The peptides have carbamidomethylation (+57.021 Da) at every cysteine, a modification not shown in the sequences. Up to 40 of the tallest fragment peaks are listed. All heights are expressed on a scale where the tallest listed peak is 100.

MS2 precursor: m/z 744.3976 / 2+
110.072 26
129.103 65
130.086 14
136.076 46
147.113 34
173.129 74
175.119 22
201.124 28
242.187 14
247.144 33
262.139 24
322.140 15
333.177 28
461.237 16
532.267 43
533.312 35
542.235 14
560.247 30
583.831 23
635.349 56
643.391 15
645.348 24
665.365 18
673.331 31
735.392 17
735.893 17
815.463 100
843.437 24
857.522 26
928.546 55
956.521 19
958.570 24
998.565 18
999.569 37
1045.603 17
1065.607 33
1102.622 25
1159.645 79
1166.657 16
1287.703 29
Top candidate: SAYTHLGLIAQADK
Conf.: high
Not ruled out: none in contention
Mods: none | Calculated monoisotopic mass: 1486.7780 Da | Cleavages seen: 11 of 13 | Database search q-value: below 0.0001 | From protein: Outer membrane protein assembly factor BamD (bamD, A0A6L9JR42) | Location: 220-233 | Protein's organism: Photorhabdus laumondii | Neutral mass: 1486.781 Da
Marked peaks:
| m/z | ion |
|---|---|
| 147.113 | y1 |
| 262.139 | y2 |
| 333.177 | y3 |
| 461.237 | y4 |
| 815.463 | y8 |
| 928.546 | y9 |
| 1065.607 | y10 |
| 533.312 | y10^2+ |
| 1166.657 | y11 |
| 583.831 | y11^2+ |
| 665.365 | y12^2+ |
| 322.140 | b3 |
| 560.247 | b5 |
| 673.331 | b6 |
| 843.437 | b8 |
| 956.521 | b9 |
| 129.103 | y1-18 |
| 130.086 | y1-17 |
| 542.235 | b5-18 |
| 735.392 | prec-18^2+ |
| 110.072 | imm. H |
| 136.076 | imm. Y |
| 735.893 | prec-18^2+ M+1 |

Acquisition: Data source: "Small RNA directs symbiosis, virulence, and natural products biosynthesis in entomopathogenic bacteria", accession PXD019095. The sample originates from Photorhabdus laumondii. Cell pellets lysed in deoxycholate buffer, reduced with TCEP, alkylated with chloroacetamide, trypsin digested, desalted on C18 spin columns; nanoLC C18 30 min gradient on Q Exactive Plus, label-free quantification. The peptides result from digestion with trypsin.